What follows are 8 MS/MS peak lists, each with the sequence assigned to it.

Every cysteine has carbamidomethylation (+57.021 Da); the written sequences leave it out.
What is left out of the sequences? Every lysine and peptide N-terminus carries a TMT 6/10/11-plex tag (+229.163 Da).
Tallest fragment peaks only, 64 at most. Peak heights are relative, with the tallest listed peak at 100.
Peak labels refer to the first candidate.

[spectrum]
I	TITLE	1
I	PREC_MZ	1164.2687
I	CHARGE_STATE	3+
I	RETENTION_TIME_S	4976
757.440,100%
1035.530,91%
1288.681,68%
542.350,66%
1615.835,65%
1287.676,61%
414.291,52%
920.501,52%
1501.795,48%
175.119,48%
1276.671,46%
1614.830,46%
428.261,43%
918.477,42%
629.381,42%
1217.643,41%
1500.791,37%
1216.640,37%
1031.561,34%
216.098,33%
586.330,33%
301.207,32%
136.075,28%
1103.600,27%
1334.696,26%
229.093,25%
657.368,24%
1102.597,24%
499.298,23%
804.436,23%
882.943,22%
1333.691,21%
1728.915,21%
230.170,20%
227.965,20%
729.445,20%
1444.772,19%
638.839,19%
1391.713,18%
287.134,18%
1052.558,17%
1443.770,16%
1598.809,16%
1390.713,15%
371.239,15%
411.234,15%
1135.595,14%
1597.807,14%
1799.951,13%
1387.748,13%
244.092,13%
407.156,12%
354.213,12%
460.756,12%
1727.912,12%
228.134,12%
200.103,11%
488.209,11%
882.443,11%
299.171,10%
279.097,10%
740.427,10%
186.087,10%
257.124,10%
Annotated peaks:
b5: 757.44
b7: 1035.53
y13 iso1: 1288.68
b3: 542.35
y17 iso1: 1615.84
y13: 1287.68
b2: 414.29
b6: 920.50
y16 iso1: 1501.80
y1: 175.12
b9: 1276.67
y17: 1614.83
y4: 428.26
y9: 918.48
b4: 629.38
y12 iso1: 1217.64
y16: 1500.79
y12: 1216.64
y10: 1031.56
int QS: 216.10
y6: 586.33
b1: 301.21
imm Y: 136.08
y11 iso1: 1103.60
b10 iso1: 1334.70
int NGG: 229.09
y7: 657.37
y11: 1102.60
y5: 499.30
y8: 804.44
b10: 1333.69
y18 iso1: 1728.92
tag ion: 230.17
a5: 729.45
y15 iso1: 1444.77
b11 iso1: 1391.71
int SQA: 287.13
y15: 1443.77
y17-NH3 iso1: 1598.81
b11: 1390.71
y3: 371.24
y4-NH3: 411.23
y17-NH3: 1597.81
int DQ: 244.09
int QYD: 407.16
y3-NH3: 354.21
y18: 1727.91
int IN: 228.13
int QA: 200.10
int QLG: 299.17
int YD: 279.10
int AN: 186.09
int ANA: 257.12
Top hit: AIQSQYDQLGGSSQAINGGVANALNFASAGPVR (99%)
Modified residues: only the fixed ones; Elemental formula: C147[13C]4H241N44[15N]O50; Mass error: +1.1 ppm; Residues whose order the peaks leave open: Q8-L9, S12-A15, G19-V20, P31-V32

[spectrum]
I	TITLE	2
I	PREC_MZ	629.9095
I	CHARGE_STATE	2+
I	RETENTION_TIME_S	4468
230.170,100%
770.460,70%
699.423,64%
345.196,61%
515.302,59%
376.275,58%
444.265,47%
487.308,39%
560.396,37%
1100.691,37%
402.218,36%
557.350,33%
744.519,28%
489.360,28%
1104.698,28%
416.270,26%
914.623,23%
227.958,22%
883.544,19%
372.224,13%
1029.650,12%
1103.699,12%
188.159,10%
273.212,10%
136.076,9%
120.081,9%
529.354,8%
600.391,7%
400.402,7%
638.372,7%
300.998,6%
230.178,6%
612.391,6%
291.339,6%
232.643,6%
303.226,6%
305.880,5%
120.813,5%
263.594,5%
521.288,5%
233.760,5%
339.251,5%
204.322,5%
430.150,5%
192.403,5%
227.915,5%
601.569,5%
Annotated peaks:
tag ion: 230.17
b6: 770.46
b5: 699.42
b1: 345.20
b3: 515.30
y1: 376.28
a3: 487.31
y3: 560.40
b2: 402.22
y5: 744.52
y2: 489.36
y7: 914.62
b7: 883.54
Top hit: DGILAALK (99%)
Modified residues: only the fixed ones; Elemental formula: C52[13C]8H105N11[15N]2O15; Mass error: -1.4 ppm; Residues whose order the peaks leave open: L4-A5

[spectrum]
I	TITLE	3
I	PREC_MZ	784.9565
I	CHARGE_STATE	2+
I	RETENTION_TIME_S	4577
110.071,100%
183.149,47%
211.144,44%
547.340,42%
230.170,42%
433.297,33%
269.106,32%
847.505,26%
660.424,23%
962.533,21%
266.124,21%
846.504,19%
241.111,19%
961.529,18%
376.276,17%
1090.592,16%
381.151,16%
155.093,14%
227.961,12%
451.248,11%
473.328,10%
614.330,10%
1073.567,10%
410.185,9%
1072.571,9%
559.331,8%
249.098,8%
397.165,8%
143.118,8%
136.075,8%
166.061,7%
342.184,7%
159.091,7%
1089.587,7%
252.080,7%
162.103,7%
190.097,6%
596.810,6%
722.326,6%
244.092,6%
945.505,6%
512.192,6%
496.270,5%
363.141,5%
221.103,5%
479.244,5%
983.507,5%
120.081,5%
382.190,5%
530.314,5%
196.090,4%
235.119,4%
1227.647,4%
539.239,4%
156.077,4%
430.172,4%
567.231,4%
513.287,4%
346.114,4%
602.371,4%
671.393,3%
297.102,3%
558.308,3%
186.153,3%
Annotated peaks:
tag ion: 230.17
y5-NH3: 846.50
y1: 376.28
y2: 473.33
b3: 559.33
imm Y: 136.08
b6: 983.51
imm F: 120.08
Top hit: TLDFYNLPK (90%)
Modified residues: only the fixed ones; Elemental formula: C69[13C]8H119N13[15N]2O19; Mass error: -2.0 ppm; Residues whose order the peaks leave open: T1-D3, F4-N6

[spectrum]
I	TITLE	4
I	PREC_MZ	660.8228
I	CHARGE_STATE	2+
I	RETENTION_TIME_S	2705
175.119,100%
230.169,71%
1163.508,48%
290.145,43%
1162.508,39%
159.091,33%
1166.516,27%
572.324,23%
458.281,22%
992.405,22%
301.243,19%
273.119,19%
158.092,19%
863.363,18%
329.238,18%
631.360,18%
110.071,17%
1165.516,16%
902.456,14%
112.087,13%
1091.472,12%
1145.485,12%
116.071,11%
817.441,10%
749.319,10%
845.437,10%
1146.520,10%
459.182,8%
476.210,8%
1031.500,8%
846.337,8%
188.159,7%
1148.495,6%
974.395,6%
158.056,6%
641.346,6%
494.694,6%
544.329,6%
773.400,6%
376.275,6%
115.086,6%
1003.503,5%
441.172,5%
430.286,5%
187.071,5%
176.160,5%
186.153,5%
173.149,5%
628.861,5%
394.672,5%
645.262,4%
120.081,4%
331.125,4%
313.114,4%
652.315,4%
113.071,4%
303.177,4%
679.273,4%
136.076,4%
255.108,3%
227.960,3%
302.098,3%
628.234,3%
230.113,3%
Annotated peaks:
y1: 175.12
tag ion: 230.17
y2: 290.15
imm W: 159.09
b3: 572.32
b2: 458.28
y8: 992.41
a1: 301.24
y2-NH3: 273.12
y1-NH3: 158.09
y7: 863.36
b1: 329.24
b6: 902.46
imm R-NH3: 112.09
a5: 817.44
y6: 749.32
b5: 845.44
b8: 1146.52
y4-NH3: 459.18
y4: 476.21
b7: 1031.50
y7-NH3: 846.34
y8-H2O: 974.40
b4-H2O: 641.35
a3: 544.33
a7: 1003.50
a2: 430.29
int GE: 187.07
y5-NH3: 645.26
int ENS: 331.13
int ENS-H2O: 313.11
precursor-NH3^2+: 652.32
int GED: 302.10
Top hit: VENSWGEDR (99%)
Modified residues: only the fixed ones; Elemental formula: C53[13C]4H86N15[15N]O20; Mass error: +0.1 ppm; Residues whose order the peaks leave open: S4-W5

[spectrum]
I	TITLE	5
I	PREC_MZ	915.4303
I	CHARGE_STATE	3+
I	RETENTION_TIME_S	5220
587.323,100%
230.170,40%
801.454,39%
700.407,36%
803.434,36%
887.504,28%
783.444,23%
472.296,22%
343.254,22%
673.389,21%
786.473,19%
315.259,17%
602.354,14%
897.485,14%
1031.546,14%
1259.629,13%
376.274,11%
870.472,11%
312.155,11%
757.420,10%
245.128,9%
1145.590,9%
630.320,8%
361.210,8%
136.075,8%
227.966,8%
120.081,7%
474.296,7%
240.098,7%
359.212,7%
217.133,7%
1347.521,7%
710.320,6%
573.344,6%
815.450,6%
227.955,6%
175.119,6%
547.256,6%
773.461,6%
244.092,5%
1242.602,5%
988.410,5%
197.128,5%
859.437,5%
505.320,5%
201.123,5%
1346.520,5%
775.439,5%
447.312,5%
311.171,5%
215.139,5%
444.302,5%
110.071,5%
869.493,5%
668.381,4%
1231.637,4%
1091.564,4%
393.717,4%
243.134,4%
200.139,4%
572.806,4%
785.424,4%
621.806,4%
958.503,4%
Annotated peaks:
tag ion: 230.17
y1: 376.27
imm Y: 136.08
imm F: 120.08
b9 iso1: 1347.52
b4: 710.32
y4: 815.45
b3: 547.26
b6: 988.41
y2: 505.32
b9: 1346.52
y3: 668.38
y6: 1091.56
Top hit: DSDYYDNEDPLPFEFYEK (90%)
Modified residues: only the fixed ones; Elemental formula: C121[13C]8H176N22[15N]2O42; Mass error: +3.9 ppm; Residues whose order the peaks leave open: D1-D3, Y5-D6, N7-D9, P10-P12, F13-E14

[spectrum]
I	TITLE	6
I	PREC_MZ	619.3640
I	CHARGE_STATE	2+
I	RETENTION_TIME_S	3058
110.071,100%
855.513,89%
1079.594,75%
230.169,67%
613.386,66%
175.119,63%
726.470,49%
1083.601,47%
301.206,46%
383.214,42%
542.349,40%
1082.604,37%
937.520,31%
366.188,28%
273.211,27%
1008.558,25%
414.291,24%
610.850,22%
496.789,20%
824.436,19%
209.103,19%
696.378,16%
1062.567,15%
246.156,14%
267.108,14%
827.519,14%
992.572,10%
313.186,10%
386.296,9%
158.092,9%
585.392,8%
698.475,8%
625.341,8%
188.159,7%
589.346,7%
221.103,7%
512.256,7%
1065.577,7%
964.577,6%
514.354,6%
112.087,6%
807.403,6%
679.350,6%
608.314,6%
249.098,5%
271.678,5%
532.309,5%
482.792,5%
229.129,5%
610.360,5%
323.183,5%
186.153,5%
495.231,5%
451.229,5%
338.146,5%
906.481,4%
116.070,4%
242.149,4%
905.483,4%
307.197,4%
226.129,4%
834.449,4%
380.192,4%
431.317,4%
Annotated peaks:
imm H: 110.07
b6: 855.51
tag ion: 230.17
b4: 613.39
y1: 175.12
b5: 726.47
b1: 301.21
y3: 383.21
b3: 542.35
y8: 937.52
y3-NH3: 366.19
a1: 273.21
b2: 414.29
precursor-NH3^2+: 610.85
b7^2+: 496.79
y7: 824.44
int HA: 209.10
y6: 696.38
y2: 246.16
int EH: 267.11
a6: 827.52
b7: 992.57
int LQA: 313.19
a2: 386.30
y1-NH3: 158.09
a4: 585.39
a5: 698.48
y5: 625.34
y4: 512.26
a7: 964.58
a3: 514.35
imm R-NH3: 112.09
y7-NH3: 807.40
y6-NH3: 679.35
y5-NH3: 608.31
int EH-H2O: 249.10
b8^2+: 532.31
y2-NH3: 229.13
precursor-H2O^2+: 610.36
y4-NH3: 495.23
int ALEH: 451.23
int EHA: 338.15
int LQ: 242.15
int LEH: 380.19
Top hit: ALQALEHAR (99%)
Modified residues: only the fixed ones; Elemental formula: C51[13C]4H93N16[15N]O15; Mass error: -0.6 ppm; Residues whose order the peaks leave open: none

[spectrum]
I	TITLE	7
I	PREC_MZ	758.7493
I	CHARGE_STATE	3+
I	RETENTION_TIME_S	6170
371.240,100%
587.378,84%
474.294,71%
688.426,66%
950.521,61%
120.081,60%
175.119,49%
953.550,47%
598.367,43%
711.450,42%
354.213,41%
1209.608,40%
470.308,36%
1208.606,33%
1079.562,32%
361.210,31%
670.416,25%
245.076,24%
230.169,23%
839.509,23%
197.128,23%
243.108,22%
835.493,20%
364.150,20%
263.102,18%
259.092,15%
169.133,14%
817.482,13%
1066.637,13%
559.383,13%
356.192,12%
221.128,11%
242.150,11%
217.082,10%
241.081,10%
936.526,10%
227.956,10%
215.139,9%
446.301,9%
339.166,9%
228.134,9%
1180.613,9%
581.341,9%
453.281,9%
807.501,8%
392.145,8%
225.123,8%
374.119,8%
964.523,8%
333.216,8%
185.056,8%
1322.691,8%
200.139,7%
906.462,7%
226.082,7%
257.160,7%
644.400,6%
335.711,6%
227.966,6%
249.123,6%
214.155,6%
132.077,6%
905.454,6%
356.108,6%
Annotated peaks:
y3: 371.24
b3: 587.38
b2: 474.29
b4: 688.43
b6: 950.52
imm F: 120.08
y1: 175.12
y8: 953.55
y5: 598.37
y6: 711.45
y3-NH3: 354.21
b8 iso1: 1209.61
y4: 470.31
b8: 1208.61
b7: 1079.56
b1: 361.21
b4-H2O: 670.42
int DE: 245.08
tag ion: 230.17
y7: 839.51
int VP: 197.13
int NQ: 243.11
b5: 835.49
int TFD: 364.15
int FD: 263.10
int EE: 259.09
int VP-CO: 169.13
b5-H2O: 817.48
y9: 1066.64
a3: 559.38
int LNQ: 356.19
int TF-CO: 221.13
int QL: 242.15
int DE-CO: 217.08
int EE-H2O: 241.08
y8-NH3: 936.53
int IT: 215.14
a2: 446.30
int LN: 228.13
a8: 1180.61
y5-NH3: 581.34
y4-NH3: 453.28
a5: 807.50
int FDE: 392.15
int DEE: 374.12
a1: 333.22
int LN-CO: 200.14
y2-NH3: 257.16
int TF: 249.12
int QL-CO: 214.16
int DEE-H2O: 356.11
Top hit: MLITFDEELNQLQVPVR (99%)
Modified residues: only the fixed ones; Elemental formula: C99[13C]4H169N24[15N]O30S; Mass error: -1.4 ppm; Residues whose order the peaks leave open: P15-V16

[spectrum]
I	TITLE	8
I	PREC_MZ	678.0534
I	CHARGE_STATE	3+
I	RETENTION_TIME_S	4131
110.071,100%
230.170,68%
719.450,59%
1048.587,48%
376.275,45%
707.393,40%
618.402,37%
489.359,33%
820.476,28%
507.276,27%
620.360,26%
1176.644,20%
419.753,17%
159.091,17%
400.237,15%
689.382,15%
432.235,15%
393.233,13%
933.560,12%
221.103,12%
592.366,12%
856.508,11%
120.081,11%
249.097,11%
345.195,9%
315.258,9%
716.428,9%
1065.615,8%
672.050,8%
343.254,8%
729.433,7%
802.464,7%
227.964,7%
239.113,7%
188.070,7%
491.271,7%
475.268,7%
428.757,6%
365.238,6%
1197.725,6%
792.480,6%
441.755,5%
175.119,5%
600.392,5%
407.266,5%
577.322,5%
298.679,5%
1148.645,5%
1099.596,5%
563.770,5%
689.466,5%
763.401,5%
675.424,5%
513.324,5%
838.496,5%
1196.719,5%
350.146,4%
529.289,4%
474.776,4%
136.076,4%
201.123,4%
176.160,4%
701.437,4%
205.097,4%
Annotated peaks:
imm H: 110.07
tag ion: 230.17
y4: 719.45
b7: 1048.59
y1: 376.28
b4: 707.39
y3: 618.40
y2: 489.36
b5: 820.48
b2: 507.28
b3: 620.36
b8: 1176.64
y5-H2O^2+: 419.75
b4-H2O: 689.38
b1: 393.23
b6: 933.56
int HT-H2O: 221.10
a3: 592.37
y5: 856.51
precursor-H2O^3+: 672.05
b5-H2O: 802.46
int HT: 239.11
y5^2+: 428.76
a1: 365.24
a5: 792.48
y3-H2O: 600.39
a8: 1148.65
y7: 1099.60
b11-H2O^2+: 763.40
y5-H2O: 838.50
imm Y: 136.08
int IS: 201.12
y4-H2O: 701.44
Top hit: YNISLLDQHTELK (99%)
Modified residues: only the fixed ones; Elemental formula: C86[13C]8H152N20[15N]2O27; Mass error: -1.1 ppm; Residues whose order the peaks leave open: none

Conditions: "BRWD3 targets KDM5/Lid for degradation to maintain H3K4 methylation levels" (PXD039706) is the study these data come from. The analysed material came from Drosophila melanogaster. Recorded for this sample: material: embryos; time: 18-24 h after egg laying; extract: anti-HA immunoprecipitation; mixed conditions: BRWD3-HA IP and Oregon-R control IP, 3 replicates each. Digestion enzyme: trypsin. Instrument used: Orbitrap Fusion. Fragmentation used: HCD.